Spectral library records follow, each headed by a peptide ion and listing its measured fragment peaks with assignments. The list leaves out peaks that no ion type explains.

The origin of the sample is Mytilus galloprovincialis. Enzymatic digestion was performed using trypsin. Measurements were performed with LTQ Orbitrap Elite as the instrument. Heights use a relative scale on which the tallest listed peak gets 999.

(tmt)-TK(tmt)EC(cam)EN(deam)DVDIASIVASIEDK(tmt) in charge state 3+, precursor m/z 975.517
171.113 13 int VA
173.128 32 int SI-CO
201.123 47 int SI
230.169 265 tag ion
331.217 14 b1
376.275 212 y1
491.302 82 y2
620.345 104 y3
733.426 38 y4
817.520 33 b3
820.460 113 y5
891.495 161 y6
990.563 95 y7
1190.676 46 y9
1221.616 136 b6
1261.708 34 y10
1336.644 387 b7
1435.696 70 b8
1532.725 52 b9-H2O
1550.729 999 b9
1635.823 40 a10
1663.810 102 b10
1734.853 69 b11
1803.876 110 b12-H2O
1821.890 34 b12
Confidence: 99%

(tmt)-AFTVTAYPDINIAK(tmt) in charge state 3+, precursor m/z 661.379
120.080 160 immonium F
136.075 971 immonium Y
183.112 62 int TV-H2O
185.091 201 int PD-CO
200.138 99 int IN-CO
201.122 66 int TV
213.085 668 int PD
228.133 98 int IN
230.168 723 tag ion
273.210 71 a1
301.205 255 b1
326.168 140 int PDI
376.273 396 y1
420.279 58 a2
440.210 171 int PDIN
447.309 999 y2
448.272 240 b2
521.325 117 a3
531.307 55 b3-H2O
549.319 875 b3
553.294 77 int PDINI
560.392 228 y3
620.393 146 a4
630.378 72 b4-H2O
648.387 658 b4
657.406 58 y4-NH3
674.434 382 y4
731.423 543 b5-H2O
749.433 919 b5
787.520 88 y5
792.476 125 a6
802.462 323 b6-H2O
820.472 769 b6
902.543 64 y6
955.535 117 a7
983.532 298 b7
999.595 205 y7
1195.601 139 b9
Confidence: 99%

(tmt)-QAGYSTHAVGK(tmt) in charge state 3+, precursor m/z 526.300
110.071 999 immonium H
136.076 146 immonium Y
230.170 432 tag ion
358.229 153 b1
376.276 101 y1
429.264 56 b2
433.297 336 y2
486.287 258 b3
532.366 292 y3
603.402 412 y4
621.355 204 a4
649.349 225 b4
736.384 252 b5
809.434 112 a6
819.418 129 b6-H2O
837.426 274 b6
Confidence: 90%

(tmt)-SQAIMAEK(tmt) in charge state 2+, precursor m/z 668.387
230.169 999 tag ion
289.206 133 a1
313.187 27 int QAI
317.201 272 b1
376.275 239 y1
417.265 153 a2
446.264 59 y6++
488.302 213 a3
505.317 171 y2
516.296 655 b3
576.354 206 y3
601.385 137 a4
629.380 406 b4
707.394 292 y4
732.426 30 a5
760.422 236 b5
820.477 118 y5
831.457 150 b6
891.518 108 y6
932.506 33 a7
960.496 91 b7
1019.578 38 y7
1335.767 239 p
Confidence: 99%